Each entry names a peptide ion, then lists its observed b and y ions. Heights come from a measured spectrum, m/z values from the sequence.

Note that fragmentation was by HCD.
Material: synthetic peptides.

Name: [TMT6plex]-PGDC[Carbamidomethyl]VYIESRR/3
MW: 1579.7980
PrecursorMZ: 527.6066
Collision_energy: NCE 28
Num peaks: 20
166.114 2 y2²⁺
175.119 37 y1
209.630 44 y3²⁺
274.151 3 y4²⁺
330.693 10 y5²⁺
412.225 12 y6²⁺
418.252 9 y3
461.759 3 y7²⁺
499.271 46 b3
541.774 100 y8²⁺
547.295 22 y4
627.798 3 y10²⁺
659.302 29 b4
703.850 40 b10²⁺
758.370 36 b5
823.442 9 y6
921.434 12 b6
1034.518 3 b7
1163.560 6 b8
1250.592 2 b9

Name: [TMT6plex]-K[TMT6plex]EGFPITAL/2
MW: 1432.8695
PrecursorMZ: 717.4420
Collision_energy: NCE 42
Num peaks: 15
132.102 5 y1
203.139 6 y2
304.187 1 y3
460.784 100 b4²⁺
509.310 43 b5²⁺
514.324 2 y5
565.852 27 b6²⁺
587.428 7 b1
616.376 10 b7²⁺
651.895 1 b8²⁺
716.471 5 b2
773.492 10 b3
920.561 17 b4
1017.613 1 b5
1130.697 2 b6

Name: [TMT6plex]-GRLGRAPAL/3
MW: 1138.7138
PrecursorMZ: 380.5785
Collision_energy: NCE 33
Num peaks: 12
132.102 100 y1
203.139 8 y2
222.150 77 b2²⁺
287.192 15 b1
300.192 38 y3
371.229 8 y4
385.253 38 b5²⁺
420.772 8 b6²⁺
427.272 8 y8²⁺
469.298 15 b7²⁺
584.352 46 y6
697.436 31 y7